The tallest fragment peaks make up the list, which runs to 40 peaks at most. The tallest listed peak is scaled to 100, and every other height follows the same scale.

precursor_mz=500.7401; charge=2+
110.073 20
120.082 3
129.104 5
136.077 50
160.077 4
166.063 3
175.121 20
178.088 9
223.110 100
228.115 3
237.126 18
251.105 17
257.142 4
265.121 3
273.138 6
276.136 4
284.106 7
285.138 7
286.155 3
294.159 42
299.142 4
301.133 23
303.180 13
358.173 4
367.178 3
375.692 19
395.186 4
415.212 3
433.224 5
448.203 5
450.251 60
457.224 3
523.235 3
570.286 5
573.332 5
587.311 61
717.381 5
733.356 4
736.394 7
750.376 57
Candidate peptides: {"SYYHFQR": 0.99}
Elemental formula: C47H61N13O12; Theoretical neutral mass: 999.4563 Da; Precursor error: +9.4 ppm; Share of listed intensity explained: 86%; Backbone bonds with an ion: 6 of 6; Precursor neutral mass: 999.466 Da; Order taken from the database: none
Fragment matches:
223.11  a2
587.31  y4
450.25  y3
750.38  y5
136.08  imm(Y)
294.16  y4^2
301.13  internal YH
175.12  y1
110.07  imm(H)
375.69  y5^2
251.11  b2
303.18  y2
285.14  internal HF
273.14  internal YH-CO
433.22  y3-NH3
448.20  internal YHF
570.29  y4-NH3
276.14  internal FQ
733.36  y5-NH3
257.14  internal HF-CO
120.08  imm(F)
286.16  y2-NH3
457.22  y6^2
367.18  y5-NH3^2

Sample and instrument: Organism: Homo sapiens. Fragmentation technique: HCD.